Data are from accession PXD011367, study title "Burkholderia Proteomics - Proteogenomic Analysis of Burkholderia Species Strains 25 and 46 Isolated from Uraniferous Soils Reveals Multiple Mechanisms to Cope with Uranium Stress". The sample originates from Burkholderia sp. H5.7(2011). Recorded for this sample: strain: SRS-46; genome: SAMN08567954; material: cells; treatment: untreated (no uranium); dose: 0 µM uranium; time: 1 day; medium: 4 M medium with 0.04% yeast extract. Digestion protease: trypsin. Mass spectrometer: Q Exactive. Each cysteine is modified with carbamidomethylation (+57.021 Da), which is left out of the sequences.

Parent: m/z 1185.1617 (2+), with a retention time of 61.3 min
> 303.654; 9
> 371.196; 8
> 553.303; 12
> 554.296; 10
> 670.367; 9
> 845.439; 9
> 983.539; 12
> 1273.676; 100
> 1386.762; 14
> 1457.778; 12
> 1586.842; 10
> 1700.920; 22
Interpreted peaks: y9 at 845.439 | y13 at 1273.676 | y14 +L at 1386.762 | y15 +A at 1457.778 | y16 +E at 1586.842 | b4 at 371.196 | b7 +VTV at 670.367 | b10 +LEA at 983.539 | b6-H2O at 553.303
Proposed peptide: LGAEVTVLEALPAFLGAADEALAK
How sure: 0.90
Precursor error: +8.4 ppm
Matched intensity: 82%
Backbone bonds with an ion: 7 of 23
Precursor neutral mass: 2368.309 Da
Order not shown by the fragments: L1-E4, V5-V7, P12-L15, G16-K24